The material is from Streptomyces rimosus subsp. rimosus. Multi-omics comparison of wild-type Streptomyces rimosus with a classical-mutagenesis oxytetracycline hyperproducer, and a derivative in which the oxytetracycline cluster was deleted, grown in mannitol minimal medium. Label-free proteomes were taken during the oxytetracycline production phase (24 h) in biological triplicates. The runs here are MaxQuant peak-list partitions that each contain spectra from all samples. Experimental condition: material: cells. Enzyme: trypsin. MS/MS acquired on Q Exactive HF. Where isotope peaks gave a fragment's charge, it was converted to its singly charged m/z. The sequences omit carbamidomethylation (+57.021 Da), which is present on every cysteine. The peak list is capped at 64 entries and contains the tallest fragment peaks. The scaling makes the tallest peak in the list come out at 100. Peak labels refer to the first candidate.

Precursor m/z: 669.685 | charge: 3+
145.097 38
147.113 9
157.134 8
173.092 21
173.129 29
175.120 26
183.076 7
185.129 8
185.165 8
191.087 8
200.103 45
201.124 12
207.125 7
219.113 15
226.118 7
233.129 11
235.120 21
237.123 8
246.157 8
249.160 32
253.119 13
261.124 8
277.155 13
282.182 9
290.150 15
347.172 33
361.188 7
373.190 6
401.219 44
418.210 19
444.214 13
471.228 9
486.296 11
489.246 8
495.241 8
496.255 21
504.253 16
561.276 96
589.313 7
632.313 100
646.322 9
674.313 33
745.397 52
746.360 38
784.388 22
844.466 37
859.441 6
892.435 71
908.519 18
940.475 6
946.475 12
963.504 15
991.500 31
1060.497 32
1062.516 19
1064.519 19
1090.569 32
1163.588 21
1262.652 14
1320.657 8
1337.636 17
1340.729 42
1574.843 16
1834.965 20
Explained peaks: 145.10 (a2) | 157.13 (internal LA-CO) | 173.09 (b2) | 175.12 (y1) | 185.13 (internal LA) | 200.10 (internal QA) | 207.13 (internal PH-CO) | 233.13 (internal PY-CO) | 235.12 (internal PH) | 261.12 (internal PY) | 504.25 (y5) | 561.28 (y6) | 632.31 (y7) | 745.40 (y8) | 746.36 (b7-H2O) | 844.47 (y9) | 1064.52 (b10) | 1163.59 (b11) | 1262.65 (b12) | 1340.73 (y14) | 1574.84 (y16) | 1834.97 (y18)
Candidates:
- TAPYPHPTQAVVLAGGQGSR: secure
Mods: none
Chemical formula: C88H139N27O27
Calculated mass: 2006.0334 Da
Bonds covered: 10 of 19
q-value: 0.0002
Protein match: Glucose-1-phosphate cytidylyltransferase (rfbF, A0ABY3Z190)
Residues: 2-21
Organism: Streptomyces rimosus